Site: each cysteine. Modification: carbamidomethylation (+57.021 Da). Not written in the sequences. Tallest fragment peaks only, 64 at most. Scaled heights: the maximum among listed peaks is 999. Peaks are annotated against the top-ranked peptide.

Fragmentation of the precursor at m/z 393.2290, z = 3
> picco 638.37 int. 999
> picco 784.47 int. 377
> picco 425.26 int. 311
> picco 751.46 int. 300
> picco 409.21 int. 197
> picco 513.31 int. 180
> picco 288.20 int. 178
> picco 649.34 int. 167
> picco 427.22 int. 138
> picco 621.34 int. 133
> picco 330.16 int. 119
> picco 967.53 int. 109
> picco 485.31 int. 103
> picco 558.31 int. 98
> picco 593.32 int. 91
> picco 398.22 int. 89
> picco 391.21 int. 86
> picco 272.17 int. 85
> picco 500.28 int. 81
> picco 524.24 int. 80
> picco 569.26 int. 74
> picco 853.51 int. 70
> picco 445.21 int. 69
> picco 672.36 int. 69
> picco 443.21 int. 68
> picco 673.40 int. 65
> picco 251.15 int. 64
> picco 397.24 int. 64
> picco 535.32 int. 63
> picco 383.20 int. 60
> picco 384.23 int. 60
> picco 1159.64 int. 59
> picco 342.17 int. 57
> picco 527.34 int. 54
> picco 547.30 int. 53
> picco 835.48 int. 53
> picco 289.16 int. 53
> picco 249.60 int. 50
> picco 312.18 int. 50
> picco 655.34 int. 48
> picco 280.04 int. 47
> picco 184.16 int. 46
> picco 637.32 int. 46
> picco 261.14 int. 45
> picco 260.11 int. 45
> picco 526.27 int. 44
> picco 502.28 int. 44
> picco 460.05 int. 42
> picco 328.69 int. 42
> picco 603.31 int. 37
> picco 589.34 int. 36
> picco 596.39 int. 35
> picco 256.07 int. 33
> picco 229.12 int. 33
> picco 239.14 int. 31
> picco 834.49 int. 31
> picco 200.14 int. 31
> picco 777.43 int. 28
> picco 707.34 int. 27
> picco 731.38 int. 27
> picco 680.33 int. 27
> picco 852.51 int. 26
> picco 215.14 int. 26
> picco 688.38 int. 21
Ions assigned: 215.14 internal TI, 229.12 internal LD, 251.15 internal HL, 288.20 y2, 330.16 internal LDT, 409.21 b4-H2O, 425.26 y3, 427.22 b4, 502.28 b9 2+, 589.34 precursor 2+, 621.34 y5-NH3, 637.32 b6-NH3, 638.37 y5, 751.46 y6, 834.49 y7-H2O, 835.48 y7-NH3, 852.51 y7, 967.53 y8
Leading candidate: PLDTINVHLR
Certainty: 0.99
Alternative assignments: none found
Molecular formula: C52H88N16O15
Theoretical neutral mass: 1176.6615 Da
Cleavages seen: 7 of 9
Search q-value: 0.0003
Source protein: Lysosomal alpha-glucosidase (Gaa, P70699)

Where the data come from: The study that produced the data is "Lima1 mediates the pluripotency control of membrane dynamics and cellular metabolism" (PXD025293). The sample was prepared from Mus musculus. Recorded for this sample: treatment: proximity-dependent biotinylation of Lima1 interactors; extract: anti-biotin antibody enrichment of biotinylated peptides. Digestion protease: trypsin. Acquired on timsTOF Pro. Note that fragments of known charge are reported as if singly charged.